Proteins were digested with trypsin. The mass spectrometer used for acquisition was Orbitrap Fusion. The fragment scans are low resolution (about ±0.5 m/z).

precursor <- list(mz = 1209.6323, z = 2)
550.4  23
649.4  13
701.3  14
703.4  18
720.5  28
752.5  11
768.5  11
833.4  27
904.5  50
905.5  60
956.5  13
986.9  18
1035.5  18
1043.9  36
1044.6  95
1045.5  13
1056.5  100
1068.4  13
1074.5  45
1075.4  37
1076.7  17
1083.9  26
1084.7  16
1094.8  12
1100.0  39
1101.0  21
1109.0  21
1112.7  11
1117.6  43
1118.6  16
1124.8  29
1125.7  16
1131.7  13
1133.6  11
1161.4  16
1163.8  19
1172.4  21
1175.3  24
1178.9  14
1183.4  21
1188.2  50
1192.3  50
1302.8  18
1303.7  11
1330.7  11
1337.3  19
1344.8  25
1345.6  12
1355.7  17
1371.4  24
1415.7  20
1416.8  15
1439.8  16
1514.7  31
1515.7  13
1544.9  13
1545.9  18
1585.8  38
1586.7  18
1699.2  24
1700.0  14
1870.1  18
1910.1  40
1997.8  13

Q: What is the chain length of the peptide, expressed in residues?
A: Peptide length = 23 residues.

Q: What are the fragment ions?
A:
550.4  y5
649.4  y6 +V
720.5  y7 +A
833.4  y8 +L
904.5  y9 +A
1074.5  y11 +AV
1302.8  y13 +VE
1544.9  y15 +EL
1043.9  y20++
1117.6  y21++ +F
1344.8  b12
1514.7  b14 +AV
1585.8  b15 +A
1699.2  b16 +L
703.4  y7-NH3
1415.7  y14 or b13
1075.4  y11 13C
1303.7  y13 13C
1345.6  b12 13C
1515.7  b14 13C
1586.7  b15 13C
1700.0  b16 13C

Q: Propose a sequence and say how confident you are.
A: ALFPTSEQELVEAVALAVNMGTK
Match confidence: confident, 99%
Not ruled out: none in contention